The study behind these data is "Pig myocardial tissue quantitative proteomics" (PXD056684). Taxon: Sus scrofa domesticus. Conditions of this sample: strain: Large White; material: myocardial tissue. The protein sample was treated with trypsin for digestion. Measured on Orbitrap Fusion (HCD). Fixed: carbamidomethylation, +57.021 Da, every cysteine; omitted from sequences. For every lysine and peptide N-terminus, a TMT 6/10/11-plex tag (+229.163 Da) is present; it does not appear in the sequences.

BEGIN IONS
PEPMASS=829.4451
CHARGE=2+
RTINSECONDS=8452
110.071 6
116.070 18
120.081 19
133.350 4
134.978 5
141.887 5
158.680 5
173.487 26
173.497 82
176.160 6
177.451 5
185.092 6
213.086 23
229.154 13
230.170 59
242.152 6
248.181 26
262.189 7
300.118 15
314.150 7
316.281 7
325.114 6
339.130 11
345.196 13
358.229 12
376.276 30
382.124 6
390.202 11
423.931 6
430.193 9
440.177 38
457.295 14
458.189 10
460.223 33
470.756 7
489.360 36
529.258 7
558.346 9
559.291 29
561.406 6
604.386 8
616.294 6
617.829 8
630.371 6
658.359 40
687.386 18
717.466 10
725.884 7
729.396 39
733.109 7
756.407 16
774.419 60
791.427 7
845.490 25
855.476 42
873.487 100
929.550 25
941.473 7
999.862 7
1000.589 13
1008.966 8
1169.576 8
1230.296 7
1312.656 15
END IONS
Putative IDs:
1. QVTESVPDSGTVLP [near certain, 99%]
Modifications: only the fixed ones | Mass error: -1.0 ppm | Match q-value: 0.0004 | Protein's organism: Sus scrofa | Measured neutral mass: 1656.876 Da
Fragment assignments:
116.070,y1 +P
229.154,y2 +L
358.229,b1 +Q
457.295,b2 +V
558.346,b3 +T
687.386,b4 +E
774.419,b5 +S
873.487,b6 +V
756.407,b5-H2O
855.476,b6-H2O
1312.656,b11-H2O
845.490,a6
300.118,int. PDS
458.189,int. PDSGT
230.170,intact tag
Apparently also in the isolation window: DDVVAPDLDLK (2+, m/z 829.47): y1 376.276, b2 460.223, y2 489.360, b3 559.291, y3 604.386, b4 658.359, y4 717.466, b5 729.396, y6 929.550, b7 941.473, y7 1000.589